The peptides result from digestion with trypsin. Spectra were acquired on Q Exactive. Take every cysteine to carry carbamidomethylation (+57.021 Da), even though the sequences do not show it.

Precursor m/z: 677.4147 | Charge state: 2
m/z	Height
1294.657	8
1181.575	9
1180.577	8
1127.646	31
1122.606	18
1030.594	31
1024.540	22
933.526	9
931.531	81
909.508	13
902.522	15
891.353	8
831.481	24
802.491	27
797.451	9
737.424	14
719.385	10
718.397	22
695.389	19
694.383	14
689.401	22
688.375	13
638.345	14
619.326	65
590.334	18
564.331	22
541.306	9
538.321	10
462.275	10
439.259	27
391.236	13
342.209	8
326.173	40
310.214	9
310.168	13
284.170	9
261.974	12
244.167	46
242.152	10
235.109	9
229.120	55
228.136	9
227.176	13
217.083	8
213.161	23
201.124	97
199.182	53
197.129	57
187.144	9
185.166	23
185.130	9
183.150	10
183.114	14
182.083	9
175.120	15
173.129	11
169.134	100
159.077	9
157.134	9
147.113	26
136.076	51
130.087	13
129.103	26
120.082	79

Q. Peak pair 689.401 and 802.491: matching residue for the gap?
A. Gap: 113.090 | Match: leucine or isoleucine (L/I) | Residue mass: 113.084

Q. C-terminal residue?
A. The residue is lysine (K).

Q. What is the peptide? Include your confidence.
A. LIPVELVQAFPK (very high, 99%)

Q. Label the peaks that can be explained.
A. 120.082 is Imm-F, 129.103 is y1-H2O, 130.087 is y1-NH3, 147.113 is y1, 199.182 is a2, 227.176 is b2, 244.167 is y2, 310.214 is internal IPV, 326.173 is internal PVE, 391.236 is y3, 439.259 is internal IPVE, 462.275 is y4, 564.331 is y10^2, 590.334 is y5, 689.401 is y6, 802.491 is y7, 931.531 is y8, 1030.594 is y9, 1127.646 is y10

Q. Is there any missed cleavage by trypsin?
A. None present.

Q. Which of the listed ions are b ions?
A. b2.

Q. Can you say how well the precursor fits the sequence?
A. theoretical_mz=677.4107; error=+6.0 ppm.